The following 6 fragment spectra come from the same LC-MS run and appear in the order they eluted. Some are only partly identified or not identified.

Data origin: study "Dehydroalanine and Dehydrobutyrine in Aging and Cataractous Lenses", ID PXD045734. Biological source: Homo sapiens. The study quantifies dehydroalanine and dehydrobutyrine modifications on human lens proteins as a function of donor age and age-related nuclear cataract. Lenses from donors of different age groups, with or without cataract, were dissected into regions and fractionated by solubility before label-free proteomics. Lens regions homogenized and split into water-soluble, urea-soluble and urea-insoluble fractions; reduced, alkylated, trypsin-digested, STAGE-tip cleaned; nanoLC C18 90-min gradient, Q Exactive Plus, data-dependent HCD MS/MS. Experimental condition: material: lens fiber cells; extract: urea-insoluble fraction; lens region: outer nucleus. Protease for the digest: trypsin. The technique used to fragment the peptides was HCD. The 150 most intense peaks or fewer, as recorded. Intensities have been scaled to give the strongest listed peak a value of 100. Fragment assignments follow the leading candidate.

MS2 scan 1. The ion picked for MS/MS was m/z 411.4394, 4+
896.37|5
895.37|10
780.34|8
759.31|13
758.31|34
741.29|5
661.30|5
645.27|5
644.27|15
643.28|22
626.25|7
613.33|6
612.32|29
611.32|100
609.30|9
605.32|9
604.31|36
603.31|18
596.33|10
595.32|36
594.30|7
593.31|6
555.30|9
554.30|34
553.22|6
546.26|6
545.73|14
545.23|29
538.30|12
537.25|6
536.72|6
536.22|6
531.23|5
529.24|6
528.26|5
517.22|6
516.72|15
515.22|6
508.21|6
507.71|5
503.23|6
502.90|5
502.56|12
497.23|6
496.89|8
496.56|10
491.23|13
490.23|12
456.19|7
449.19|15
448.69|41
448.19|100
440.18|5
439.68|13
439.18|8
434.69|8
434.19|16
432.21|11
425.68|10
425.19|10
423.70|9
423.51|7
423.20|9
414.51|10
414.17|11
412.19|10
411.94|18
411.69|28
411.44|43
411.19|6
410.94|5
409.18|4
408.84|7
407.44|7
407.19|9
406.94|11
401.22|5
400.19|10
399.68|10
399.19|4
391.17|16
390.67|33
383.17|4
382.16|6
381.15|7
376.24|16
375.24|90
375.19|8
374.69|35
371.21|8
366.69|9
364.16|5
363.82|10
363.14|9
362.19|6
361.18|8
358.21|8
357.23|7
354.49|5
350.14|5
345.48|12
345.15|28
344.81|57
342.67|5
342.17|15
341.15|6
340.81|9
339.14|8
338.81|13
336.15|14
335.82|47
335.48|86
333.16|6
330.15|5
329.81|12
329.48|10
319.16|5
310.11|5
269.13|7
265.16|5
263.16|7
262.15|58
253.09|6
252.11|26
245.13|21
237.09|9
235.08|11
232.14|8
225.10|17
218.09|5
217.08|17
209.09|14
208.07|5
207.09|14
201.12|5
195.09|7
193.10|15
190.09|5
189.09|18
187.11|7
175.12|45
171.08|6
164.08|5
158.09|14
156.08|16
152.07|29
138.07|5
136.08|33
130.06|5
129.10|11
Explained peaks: none made
Match: none found
Precursor neutral mass: 1641.728 Da

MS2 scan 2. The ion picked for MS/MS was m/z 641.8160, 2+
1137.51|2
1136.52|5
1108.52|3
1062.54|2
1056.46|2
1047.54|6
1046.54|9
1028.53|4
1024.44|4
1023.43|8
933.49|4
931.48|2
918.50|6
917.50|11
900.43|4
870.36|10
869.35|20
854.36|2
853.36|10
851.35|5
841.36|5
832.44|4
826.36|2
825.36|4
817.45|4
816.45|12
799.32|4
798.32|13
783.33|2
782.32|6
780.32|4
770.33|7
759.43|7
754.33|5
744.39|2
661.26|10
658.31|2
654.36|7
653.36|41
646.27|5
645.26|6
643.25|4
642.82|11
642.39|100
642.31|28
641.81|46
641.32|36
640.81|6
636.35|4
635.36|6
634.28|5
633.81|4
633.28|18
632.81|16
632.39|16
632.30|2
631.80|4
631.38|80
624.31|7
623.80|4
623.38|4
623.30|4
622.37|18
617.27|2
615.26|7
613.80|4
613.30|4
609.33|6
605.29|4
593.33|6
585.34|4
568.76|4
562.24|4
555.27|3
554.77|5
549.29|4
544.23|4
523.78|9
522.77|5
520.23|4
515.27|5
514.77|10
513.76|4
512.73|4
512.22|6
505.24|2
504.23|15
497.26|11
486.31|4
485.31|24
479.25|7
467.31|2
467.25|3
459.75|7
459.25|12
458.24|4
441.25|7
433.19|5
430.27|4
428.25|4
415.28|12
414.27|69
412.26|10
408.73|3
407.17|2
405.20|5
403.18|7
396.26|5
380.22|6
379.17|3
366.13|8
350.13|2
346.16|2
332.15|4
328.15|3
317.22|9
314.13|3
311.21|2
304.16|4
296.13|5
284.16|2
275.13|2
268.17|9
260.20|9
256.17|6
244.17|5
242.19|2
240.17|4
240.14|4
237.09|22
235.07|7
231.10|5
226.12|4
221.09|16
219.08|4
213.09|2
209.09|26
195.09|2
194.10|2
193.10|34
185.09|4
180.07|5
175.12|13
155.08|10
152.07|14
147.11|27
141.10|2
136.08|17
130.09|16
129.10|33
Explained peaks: none made
Match: no confident match
Precursor neutral mass: 1281.617 Da

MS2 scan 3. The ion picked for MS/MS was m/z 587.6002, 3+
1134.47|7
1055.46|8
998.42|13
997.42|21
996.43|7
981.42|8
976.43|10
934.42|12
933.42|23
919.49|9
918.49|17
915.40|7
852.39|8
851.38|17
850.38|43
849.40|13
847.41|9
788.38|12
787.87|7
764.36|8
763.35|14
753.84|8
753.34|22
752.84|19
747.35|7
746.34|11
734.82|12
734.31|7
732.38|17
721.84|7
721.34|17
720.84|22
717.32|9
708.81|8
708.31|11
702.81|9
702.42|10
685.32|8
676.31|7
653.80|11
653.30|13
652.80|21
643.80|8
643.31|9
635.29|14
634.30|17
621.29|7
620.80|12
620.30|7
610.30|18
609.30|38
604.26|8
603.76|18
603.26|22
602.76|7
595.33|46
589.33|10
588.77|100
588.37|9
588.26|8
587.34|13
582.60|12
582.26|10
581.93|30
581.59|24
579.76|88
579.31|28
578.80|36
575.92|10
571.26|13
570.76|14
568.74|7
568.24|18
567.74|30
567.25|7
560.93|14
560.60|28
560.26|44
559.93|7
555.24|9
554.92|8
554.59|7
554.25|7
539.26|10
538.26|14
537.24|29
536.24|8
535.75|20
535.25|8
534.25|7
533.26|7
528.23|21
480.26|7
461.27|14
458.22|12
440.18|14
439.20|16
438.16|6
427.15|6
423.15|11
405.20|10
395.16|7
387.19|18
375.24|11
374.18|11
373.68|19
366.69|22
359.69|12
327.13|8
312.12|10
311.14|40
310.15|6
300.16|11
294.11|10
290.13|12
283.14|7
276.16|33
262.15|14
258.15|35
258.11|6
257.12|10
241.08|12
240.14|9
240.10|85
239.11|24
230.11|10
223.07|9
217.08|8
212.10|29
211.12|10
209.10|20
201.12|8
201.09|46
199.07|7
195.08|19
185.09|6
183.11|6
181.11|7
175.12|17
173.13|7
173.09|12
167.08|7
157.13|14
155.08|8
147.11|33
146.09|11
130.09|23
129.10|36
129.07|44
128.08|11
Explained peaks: 147.11 y1 +K | 276.16 y2 +E | 405.20 y3 +E | 534.25 y4 +Q(+0.98) | 635.29 y5 +T | 763.35 y6 +Q | 850.38 y7 +S | 997.42 y8 +M(+15.99) | 1134.47 y9 +H | 567.74 y9++ | 603.26 y10++ +A | 652.80 y11++ +V | 717.32 y12++ +E | 752.84 y13++ +A | 257.12 b2 +QQ | 129.10 y1-H2O | 130.09 y1-NH3 | 258.15 y2-H2O | 387.19 y3-H2O | 933.42 y8-CH4SO | 535.75 y9-CH4SO++ | 571.26 y10-CH4SO++ | 620.80 y11-CH4SO++ | 685.32 y12-CH4SO++ | 708.31 y12-H2O++ | 720.84 y13-CH4SO++ | 239.11 b2-H2O | 240.10 b2-NH3 | 310.15 b3-H2O | 311.14 b3-NH3 | 439.20 b4-H2O | 440.18 b4-NH3 | 538.26 b5-H2O | 609.30 b6-H2O | 373.68 b7-H2O++ | 847.41 b8-CH4SO | 981.42 b9-NH3 | 555.24 b10-NH3++ | 734.31 b13-H2O++ | 734.82 b13-NH3++ | 581.59 parent-H2O+++ | 581.93 parent-NH3+++ | 300.16 internal-AEV | 374.18 b7-H2O++ M+1 | 536.24 y9-CH4SO++ M+1 | 539.26 b5-H2O M+1 | 568.24 y9++ M+1 | 568.74 y9++ M+2 | 582.26 parent-NH3+++ M+1 | 582.60 parent-NH3+++ M+2 | 603.76 y10++ M+1 | 653.30 y11++ M+1 | 653.80 y11++ M+2 | 708.81 y12-H2O++ M+1 | 721.34 y13-CH4SO++ M+1 | 721.84 y13-CH4SO++ M+2 | 753.34 y13++ M+1 | 753.84 y13++ M+2 | 764.36 y6 M+1 | 851.38 y7 M+1 | 852.39 y7 M+2 | 934.42 y8-CH4SO M+1 | 998.42 y8 M+1
Match: QQAEVAHM(+15.99)SQTQ(+0.98)EEK
Chance of being right: 50%
Competing matches: QQAEVAHM(+15.99)SQ(+0.98)TQEEK [45%]
Source protein: Phakinin (BFSP2, Q13515) | Precursor neutral mass: 1759.779 Da

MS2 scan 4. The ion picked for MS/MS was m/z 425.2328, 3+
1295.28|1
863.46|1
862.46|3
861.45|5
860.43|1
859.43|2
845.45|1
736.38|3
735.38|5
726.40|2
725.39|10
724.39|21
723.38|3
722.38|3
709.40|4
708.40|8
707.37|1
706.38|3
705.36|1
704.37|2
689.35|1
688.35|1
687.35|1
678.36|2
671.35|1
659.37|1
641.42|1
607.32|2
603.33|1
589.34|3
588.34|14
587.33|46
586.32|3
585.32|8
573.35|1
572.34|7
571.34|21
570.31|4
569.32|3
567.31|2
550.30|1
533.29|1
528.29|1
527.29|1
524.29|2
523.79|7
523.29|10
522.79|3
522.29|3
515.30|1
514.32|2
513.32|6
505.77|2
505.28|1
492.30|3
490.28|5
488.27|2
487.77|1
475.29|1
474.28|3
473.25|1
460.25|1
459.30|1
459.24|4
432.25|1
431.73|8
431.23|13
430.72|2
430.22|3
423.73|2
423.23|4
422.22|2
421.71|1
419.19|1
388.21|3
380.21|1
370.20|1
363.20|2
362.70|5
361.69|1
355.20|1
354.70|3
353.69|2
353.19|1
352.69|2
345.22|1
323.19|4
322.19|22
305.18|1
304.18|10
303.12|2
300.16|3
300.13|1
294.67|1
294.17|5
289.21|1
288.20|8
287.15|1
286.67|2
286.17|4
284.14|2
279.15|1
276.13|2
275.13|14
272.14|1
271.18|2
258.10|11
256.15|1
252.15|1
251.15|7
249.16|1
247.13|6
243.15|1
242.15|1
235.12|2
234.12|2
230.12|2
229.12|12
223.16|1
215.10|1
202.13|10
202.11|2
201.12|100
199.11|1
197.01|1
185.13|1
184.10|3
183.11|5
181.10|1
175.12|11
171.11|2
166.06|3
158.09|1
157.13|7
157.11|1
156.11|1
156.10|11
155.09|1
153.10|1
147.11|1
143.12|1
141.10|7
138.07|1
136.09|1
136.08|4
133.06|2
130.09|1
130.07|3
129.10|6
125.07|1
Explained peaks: 175.12 y1 +R | 288.20 y2 +I | 474.28 y3 +W | 587.33 y4 +P(+15.99) | 294.17 y4++ | 724.39 y5 +H | 362.70 y5++ | 861.45 y6 +H | 431.23 y6++ | 487.77 y7++ +I | 523.29 y8++ +A | 229.12 b2 +DI | 550.30 b5 +AIH | 157.11 y1-H2O | 158.09 y1-NH3 | 271.18 y2-NH3 | 569.32 y4-H2O | 570.31 y4-NH3 | 201.12 a2 | 157.13 internal-IA-CO | 185.13 internal-IA | 223.16 internal-IH-CO | 247.13 internal-HH-CO | 251.15 internal-IH | 275.13 internal-HH | 322.19 internal-AIH | 388.21 internal-IHH | 202.13 a2 M+1 | 230.12 b2 M+1 | 252.15 internal-IH M+1 | 276.13 internal-HH M+1 | 289.21 y2 M+1 | 294.67 y4++ M+1 | 323.19 internal-AIH M+1 | 363.20 y5++ M+1 | 431.73 y6++ M+1 | 475.29 y3 M+1 | 523.79 y8++ M+1 | 524.29 y8++ M+2 | 588.34 y4 M+1 | 589.34 y4 M+2 | 725.39 y5 M+1 | 726.40 y5 M+2 | 862.46 y6 M+1 | 863.46 y6 M+2
Match: DIAIHHP(+15.99)WIR
Chance of being right: 40%
Competing matches: DIAIHHPW(+15.99)IR [30%]; another sequence or form [30%]
Precursor neutral mass: 1272.677 Da

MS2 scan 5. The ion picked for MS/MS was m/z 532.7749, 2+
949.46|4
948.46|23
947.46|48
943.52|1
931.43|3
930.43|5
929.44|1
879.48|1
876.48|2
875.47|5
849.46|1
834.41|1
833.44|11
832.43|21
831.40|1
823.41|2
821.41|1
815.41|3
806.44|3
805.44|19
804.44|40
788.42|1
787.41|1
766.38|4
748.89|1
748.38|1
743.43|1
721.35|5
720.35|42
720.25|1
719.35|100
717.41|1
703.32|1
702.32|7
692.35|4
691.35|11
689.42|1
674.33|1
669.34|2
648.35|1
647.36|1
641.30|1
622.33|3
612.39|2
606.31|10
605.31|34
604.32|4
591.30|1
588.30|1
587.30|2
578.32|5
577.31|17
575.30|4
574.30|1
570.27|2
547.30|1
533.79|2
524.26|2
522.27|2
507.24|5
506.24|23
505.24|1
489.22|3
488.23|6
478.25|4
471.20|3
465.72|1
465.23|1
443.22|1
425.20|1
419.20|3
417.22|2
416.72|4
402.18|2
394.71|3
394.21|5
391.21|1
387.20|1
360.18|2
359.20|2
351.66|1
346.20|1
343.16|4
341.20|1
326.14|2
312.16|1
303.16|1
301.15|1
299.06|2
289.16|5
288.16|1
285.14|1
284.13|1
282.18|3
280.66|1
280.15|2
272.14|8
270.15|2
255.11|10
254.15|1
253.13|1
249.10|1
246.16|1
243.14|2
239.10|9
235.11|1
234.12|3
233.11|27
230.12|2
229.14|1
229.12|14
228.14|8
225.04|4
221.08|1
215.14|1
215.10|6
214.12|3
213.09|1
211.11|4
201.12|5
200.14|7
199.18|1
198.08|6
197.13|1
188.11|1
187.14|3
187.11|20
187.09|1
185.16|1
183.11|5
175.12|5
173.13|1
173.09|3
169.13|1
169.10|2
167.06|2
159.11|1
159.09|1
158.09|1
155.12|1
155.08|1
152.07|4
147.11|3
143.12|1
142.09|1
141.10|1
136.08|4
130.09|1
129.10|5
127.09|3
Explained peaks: 233.11 y2 +DV | 346.20 y3 +L | 272.14 b2 +DR | 419.20 b3 +F | 506.24 b4 +S | 605.31 b5 +V | 303.16 b5++ | 719.35 b6 +N | 360.18 b6++ | 832.43 b7 +L | 416.72 b7++ | 947.46 b8 +D | 215.10 y2-H2O | 443.22 y4-NH3 | 255.11 b2-NH3 | 402.18 b3-NH3 | 488.23 b4-H2O | 587.30 b5-H2O | 702.32 b6-NH3 | 351.66 b6-NH3++ | 815.41 b7-NH3 | 929.44 b8-H2O | 930.43 b8-NH3 | 465.23 b8-H2O++ | 465.72 b8-NH3++ | 391.21 a3 | 478.25 a4 | 577.31 a5 | 691.35 a6 | 804.44 a7 | 524.26 parent-NH3++ | 159.11 internal-SV-CO | 169.10 internal-SV-H2O | 187.11 internal-SV | 200.14 internal-NL-CO | 201.12 internal-LD-CO | 214.12 internal-VN | 228.14 internal-NL | 229.12 internal-LD | 235.11 internal-FS | 301.15 internal-SVN | 343.16 internal-NLD | 188.11 internal-SV M+1 | 229.14 internal-NL M+1 | 230.12 internal-LD M+1 | 234.12 y2 M+1 | 417.22 b7++ M+1 | 507.24 b4 M+1 | 578.32 a5 M+1 | 588.30 b5-H2O M+1 | 606.31 b5 M+1 | 692.35 a6 M+1 | 703.32 b6-NH3 M+1 | 720.35 b6 M+1 | 721.35 b6 M+2 | 805.44 a7 M+1 | 806.44 a7 M+2 | 833.44 b7 M+1 | 931.43 b8-NH3 M+1 | 948.46 b8 M+1 | 949.46 b8 M+2
Match: DRFSVNLDV
Chance of being right: 99%
Chemical formula: C46H73N13O16 | Source protein: Alpha-crystallin B chain (CRYAB, P02511) | Precursor neutral mass: 1063.535 Da

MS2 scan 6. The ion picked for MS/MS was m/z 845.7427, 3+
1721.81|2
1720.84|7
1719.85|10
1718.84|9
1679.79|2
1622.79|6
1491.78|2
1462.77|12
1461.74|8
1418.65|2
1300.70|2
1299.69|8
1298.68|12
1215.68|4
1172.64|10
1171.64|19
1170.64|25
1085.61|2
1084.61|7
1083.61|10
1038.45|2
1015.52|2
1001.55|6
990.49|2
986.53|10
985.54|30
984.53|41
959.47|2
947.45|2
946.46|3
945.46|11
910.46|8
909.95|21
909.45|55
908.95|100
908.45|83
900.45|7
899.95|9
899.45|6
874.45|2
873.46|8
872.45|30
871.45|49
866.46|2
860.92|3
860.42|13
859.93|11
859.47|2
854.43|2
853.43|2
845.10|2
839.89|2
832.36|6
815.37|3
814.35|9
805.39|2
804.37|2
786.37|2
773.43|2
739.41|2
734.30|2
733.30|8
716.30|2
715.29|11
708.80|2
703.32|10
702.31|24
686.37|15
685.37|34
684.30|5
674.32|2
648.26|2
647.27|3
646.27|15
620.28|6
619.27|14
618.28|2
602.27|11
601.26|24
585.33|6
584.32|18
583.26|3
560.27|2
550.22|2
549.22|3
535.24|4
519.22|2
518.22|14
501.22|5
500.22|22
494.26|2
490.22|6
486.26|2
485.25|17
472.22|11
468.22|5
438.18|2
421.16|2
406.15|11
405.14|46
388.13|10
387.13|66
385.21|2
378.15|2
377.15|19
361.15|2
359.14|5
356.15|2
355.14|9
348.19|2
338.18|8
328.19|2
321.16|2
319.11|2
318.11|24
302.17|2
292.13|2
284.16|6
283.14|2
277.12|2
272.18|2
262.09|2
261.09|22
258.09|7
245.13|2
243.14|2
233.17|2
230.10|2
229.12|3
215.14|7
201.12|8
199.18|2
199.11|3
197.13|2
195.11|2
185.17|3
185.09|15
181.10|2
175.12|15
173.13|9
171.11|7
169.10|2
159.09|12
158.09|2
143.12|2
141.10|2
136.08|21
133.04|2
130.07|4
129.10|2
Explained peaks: 175.12 y1 +R | 338.18 y2 +Y | 485.25 y3 +F | 584.32 y4 +V | 685.37 y5 +T | 871.45 y6 +W | 984.53 y7 +L | 1083.61 y8 +V | 1170.64 y9 +S | 1298.68 y10 +Q | 1461.74 y11 +Y | 1718.84 y13 +PC(+57.02) | 859.93 y13++ | 908.45 y14++ +P | 261.09 b2 +YN(-17.03) | 318.11 b3 +G | 405.14 b4 +S | 619.27 b6 +LT | 158.09 y1-NH3 | 321.16 y2-NH3 | 468.22 y3-NH3 | 853.43 y6-H2O | 854.43 y6-NH3 | 899.45 y14-H2O++ | 899.95 y14-NH3++ | 387.13 b4-H2O | 500.22 b5-H2O | 601.26 b6-H2O | 702.31 b7-H2O | 377.15 a4 | 171.11 internal-TP-CO | 173.13 internal-SL-CO | 181.10 internal-TP-H2O | 195.11 internal-PP | 197.13 internal-LT-H2O | 199.11 internal-TP | 201.12 internal-SL | 215.14 internal-LT | 230.10 internal-PC(+57.02)-CO | 258.09 internal-PC(+57.02) | 284.16 internal-SLT-H2O | 292.13 internal-YQ | 302.17 internal-SLT | 348.19 internal-TVF | 355.14 internal-PPC(+57.02) | 421.16 internal-PC(+57.02)Y | 549.22 internal-PC(+57.02)YQ | 646.27 internal-PPC(+57.02)YQ | 733.30 internal-PPC(+57.02)YQS | 133.04 C(cam) immonium | 136.08 Y immonium | 159.09 W immonium | 262.09 b2 M+1 | 319.11 b3 M+1 | 356.15 internal-PPC(+57.02) M+1 | 378.15 a4 M+1 | 388.13 b4-H2O M+1 | 406.15 b4 M+1 | 486.26 y3 M+1 | 501.22 b5-H2O M+1 | 550.22 internal-PC(+57.02)YQ M+1 | 585.33 y4 M+1 | 602.27 b6-H2O M+1 | 620.28 b6 M+1 | 647.27 internal-PPC(+57.02)YQ M+1 | 686.37 y5 M+1 | 703.32 b7-H2O M+1 | 860.42 y13++ M+1 | 860.92 y13++ M+2 | 872.45 y6 M+1 | 873.46 y6 M+2 | 900.45 y14-NH3++ M+1 | 908.95 y14++ M+1 | 909.45 y14++ M+2 | 909.95 y14++ M+3 | 985.54 y7 M+1 | 986.53 y7 M+2 | 1084.61 y8 M+1 | 1085.61 y8 M+2 | 1171.64 y9 M+1 | 1172.64 y9 M+2 | 1299.69 y10 M+1 | 1300.70 y10 M+2 | 1719.85 y13 M+1 | 1720.84 y13 M+2
Match: YN(-17.03)GSLTTPPC(+57.02)YQSVLWTVFYR
Chance of being right: 75%
Competing matches: another sequence or form [25%]
Precursor neutral mass: 2534.206 Da